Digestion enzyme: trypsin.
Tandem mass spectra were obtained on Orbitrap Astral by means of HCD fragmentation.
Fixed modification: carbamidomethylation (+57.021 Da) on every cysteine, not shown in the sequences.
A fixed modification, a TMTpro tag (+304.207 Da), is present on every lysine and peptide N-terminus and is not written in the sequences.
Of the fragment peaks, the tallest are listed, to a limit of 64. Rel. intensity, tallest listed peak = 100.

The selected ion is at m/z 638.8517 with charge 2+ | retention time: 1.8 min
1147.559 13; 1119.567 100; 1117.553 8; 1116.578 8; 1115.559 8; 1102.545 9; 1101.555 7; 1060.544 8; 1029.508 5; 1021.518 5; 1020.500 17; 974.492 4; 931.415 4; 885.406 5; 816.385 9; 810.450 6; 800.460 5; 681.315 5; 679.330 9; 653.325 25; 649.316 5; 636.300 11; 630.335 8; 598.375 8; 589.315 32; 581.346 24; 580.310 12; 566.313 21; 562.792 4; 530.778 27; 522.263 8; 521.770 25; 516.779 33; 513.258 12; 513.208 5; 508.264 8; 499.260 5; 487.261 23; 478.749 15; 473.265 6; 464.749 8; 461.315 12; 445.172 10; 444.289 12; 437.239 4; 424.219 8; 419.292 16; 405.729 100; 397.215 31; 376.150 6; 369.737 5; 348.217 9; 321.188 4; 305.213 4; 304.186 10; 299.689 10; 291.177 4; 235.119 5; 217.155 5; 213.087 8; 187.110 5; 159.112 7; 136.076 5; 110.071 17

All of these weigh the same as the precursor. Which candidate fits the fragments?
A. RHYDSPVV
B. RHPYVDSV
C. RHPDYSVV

C

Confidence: 98%
What each peak is:
ion	m/z
immonium H	110.071
immonium Y	136.076
internal PD	213.087
y2	217.155
internal HP	235.119
y3	304.186
whole tag	305.213
internal PDY	376.150
b4-NH3^2	397.215
b4^2	405.729
b1	461.315
b5-NH3^2	478.749
b5^2	487.261
internal HPDY	513.208
b6-H2O^2	521.770
b6-NH3^2	522.263
b6^2	530.778
b7^2	580.310
b2-NH3	581.346
b2	598.375
p-NH3^2	630.335
y6	679.330
b4	810.450
y7	816.385
b6	1060.544